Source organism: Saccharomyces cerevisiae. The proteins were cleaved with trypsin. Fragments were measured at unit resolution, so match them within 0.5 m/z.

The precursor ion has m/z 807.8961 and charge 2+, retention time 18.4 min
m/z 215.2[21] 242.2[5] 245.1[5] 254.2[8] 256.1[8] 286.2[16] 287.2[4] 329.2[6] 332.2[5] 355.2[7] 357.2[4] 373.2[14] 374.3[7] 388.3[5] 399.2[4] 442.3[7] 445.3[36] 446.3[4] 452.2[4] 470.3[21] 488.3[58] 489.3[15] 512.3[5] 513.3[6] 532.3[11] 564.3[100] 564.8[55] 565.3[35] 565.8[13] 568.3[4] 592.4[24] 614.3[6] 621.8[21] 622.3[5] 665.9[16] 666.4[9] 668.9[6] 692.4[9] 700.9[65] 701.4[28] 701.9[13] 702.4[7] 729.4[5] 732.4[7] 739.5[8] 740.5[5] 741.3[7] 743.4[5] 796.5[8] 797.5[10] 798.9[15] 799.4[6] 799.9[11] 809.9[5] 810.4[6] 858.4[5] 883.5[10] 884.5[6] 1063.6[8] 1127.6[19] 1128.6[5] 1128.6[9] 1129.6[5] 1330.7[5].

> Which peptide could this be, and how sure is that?
TIASDPM[Oxidation]SGFFGLQK - confident

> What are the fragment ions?
  215.2 b2
  286.2 b3
  355.2 b4-H2O
  373.2 b4
  388.3 y3
  442.3 y8++
  445.3 y4
  446.3 y4 13C
  470.3 b5-H2O
  488.3 b5
  489.3 b5 13C
  564.3 y10++
  568.3 b6-NH3
  592.4 y5
  621.8 y11++
  700.9 y13++
  732.4 b7
  739.5 y6
  796.5 y7
  798.9 prec-H2O++
  858.4 b9-H2O
  883.5 y8
  884.5 y8 13C
  1127.6 y10
  1128.6 y10 13C

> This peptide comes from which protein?
Dolichol-phosphate mannosyltransferase (DPM1, P14020), residues 152 to 166.